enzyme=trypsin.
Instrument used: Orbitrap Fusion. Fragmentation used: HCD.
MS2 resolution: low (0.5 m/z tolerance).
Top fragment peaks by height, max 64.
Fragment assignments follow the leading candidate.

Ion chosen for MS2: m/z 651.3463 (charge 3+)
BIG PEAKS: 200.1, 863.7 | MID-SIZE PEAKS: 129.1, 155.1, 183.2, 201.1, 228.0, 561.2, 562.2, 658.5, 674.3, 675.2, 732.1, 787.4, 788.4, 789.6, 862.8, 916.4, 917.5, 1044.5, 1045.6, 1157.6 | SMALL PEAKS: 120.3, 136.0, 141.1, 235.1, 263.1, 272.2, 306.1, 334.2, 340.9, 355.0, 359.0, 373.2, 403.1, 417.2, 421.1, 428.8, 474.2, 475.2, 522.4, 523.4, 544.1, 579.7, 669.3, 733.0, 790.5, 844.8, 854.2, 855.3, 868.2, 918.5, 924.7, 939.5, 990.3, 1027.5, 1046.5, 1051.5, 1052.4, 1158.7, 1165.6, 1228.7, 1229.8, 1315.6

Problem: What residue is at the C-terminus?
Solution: Arginine, symbol R.

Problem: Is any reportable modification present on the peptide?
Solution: Nope.

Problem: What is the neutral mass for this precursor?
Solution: The expression (m/z − 1.00728) × 3 evaluates to 1951.017 Da.

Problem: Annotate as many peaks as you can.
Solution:
mz,ion
417.2,y3+
474.2,y4+
561.2,y5+
674.3,y6+
787.4,y7+
916.4,y8+
1044.5,y9+
1157.6,y10+
1228.7,y11+
1315.6,y12+
658.5,y12++
732.1,y13++
789.6,y14++
862.8,y15++
228.0,b2+
1165.6,b10+
544.1,y5-NH3+
200.1,a2+
475.2,y4+ 13C
562.2,y5+ 13C
917.5,y8+ 13C
1045.6,y9+ 13C
1158.7,y10+ 13C

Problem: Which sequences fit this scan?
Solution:
* NIFDFSALKELLSGQNR - 99%

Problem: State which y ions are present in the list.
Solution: y3, y4, y5, y6, y7, y8, y9, y10, y11, y12, y13, y14 and y15.

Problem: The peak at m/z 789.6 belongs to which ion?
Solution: That's y14++ at m/z 789.6, in other words the last 14 residues (DFSALKELLSGQNR), charge 2+.